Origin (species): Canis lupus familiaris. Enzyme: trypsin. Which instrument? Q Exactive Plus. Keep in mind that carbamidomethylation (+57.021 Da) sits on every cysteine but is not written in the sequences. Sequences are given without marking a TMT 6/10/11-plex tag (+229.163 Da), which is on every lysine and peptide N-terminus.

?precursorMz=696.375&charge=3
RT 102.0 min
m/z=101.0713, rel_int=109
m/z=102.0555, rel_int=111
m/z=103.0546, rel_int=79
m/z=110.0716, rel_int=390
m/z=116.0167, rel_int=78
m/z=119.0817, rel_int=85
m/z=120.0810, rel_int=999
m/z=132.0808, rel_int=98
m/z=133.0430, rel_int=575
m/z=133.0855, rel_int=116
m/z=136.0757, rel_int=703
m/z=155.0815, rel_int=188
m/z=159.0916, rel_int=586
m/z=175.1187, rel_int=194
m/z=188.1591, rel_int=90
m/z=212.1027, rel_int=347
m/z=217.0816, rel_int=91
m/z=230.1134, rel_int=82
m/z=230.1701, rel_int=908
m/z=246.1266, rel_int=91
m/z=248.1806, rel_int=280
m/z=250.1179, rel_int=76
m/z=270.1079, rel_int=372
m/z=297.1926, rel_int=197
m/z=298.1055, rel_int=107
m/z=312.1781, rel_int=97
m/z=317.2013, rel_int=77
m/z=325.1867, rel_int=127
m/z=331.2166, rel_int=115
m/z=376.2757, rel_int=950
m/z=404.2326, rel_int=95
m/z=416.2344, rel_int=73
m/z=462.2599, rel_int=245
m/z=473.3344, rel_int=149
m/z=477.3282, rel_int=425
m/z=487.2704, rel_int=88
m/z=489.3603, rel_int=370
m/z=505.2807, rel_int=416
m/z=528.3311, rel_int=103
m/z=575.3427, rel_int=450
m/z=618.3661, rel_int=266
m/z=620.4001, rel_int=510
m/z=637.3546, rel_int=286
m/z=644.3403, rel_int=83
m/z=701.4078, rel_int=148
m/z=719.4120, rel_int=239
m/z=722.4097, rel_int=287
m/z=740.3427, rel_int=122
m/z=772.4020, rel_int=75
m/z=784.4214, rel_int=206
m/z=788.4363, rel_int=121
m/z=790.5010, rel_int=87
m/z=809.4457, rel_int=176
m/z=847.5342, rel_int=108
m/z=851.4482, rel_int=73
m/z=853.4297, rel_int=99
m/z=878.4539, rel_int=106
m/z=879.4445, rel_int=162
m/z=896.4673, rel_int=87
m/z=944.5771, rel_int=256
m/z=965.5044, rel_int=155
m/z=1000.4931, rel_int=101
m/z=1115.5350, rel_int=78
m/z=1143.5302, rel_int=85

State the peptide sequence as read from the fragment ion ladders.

From precursor m/z 696.375 and charge 3+, the neutral mass comes to 2086.103 Da.

From the C-terminus, the y series, with water plus one proton (19.018) as its origin:
y1 376.2757: +357.2579 = K(+229.16)
y2 489.3603: +113.0846 = L/I
y3 620.4001: +131.0398 = M
y5 790.5010: +170.1009 = possibly A + V, or G + L/I (order not shown)
y6 847.5342: +57.0332 = G
y7 944.5771: +97.0429 = P
Whole peptide (MH+) minus the last y ion: 1142.53 = unidentified residues

In the b series, reading runs from the N-terminus and begins at a proton (1.007):
b1 331.2166: +330.2093 = T with the terminal +229.16
b2 462.2599: +131.0433 = M
b3 575.3427: +113.0828 = L/I
b4 722.4097: +147.0670 = F
b5 809.4457: +87.0360 = S
b6 896.4673: +87.0216 = S
b8 1143.5302: +247.0629 = possibly C(+57.02) + S (order not shown)

Putting the steps together: TMLFSS[247.0629 Da]PG[170.1009 Da]MLK. This is not a full sequence. Each L may be isoleucine.

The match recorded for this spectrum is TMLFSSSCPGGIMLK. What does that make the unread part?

SC(cam) accounts for the 247.0629 gap (calc. 247.063).
GI accounts for the 170.1009 gap (calc. 170.106).
The whole peptide comes to 2086.103 Da, against 2086.103 measured.

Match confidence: near certain, 99%
Fragment matches: y1+ at 376.2757 | y2+ at 489.3603 | y3+ at 620.4001 | y5+ at 790.5010 | y6+ at 847.5342 | y7+ at 944.5771 | b1+ at 331.2166 | b2+ at 462.2599 | b3+ at 575.3427 | b4+ at 722.4097 | b5+ at 809.4457 | b6+ at 896.4673 | b8+ at 1143.5302 | b6-H2O+ at 878.4539 | b7-H2O+ at 965.5044 | a8+ at 1115.5350 | internal-PGG at 212.1027 | internal-PGGI at 325.1867 | Imm-F at 120.0810 | Imm-C(cam) at 133.0430 | whole tag at 230.1701
Looks chimeric with: SSTLTCLDDTWNYSEFCTK/4 at m/z 697.33, with b2+ at 404.2326 | b3+ at 505.2807 | b4+ at 618.3661 | y3+ at 637.3546 | b5+ at 719.4120 | y4+ at 784.4214 | b6+ at 879.4445 | y6+ at 1000.4931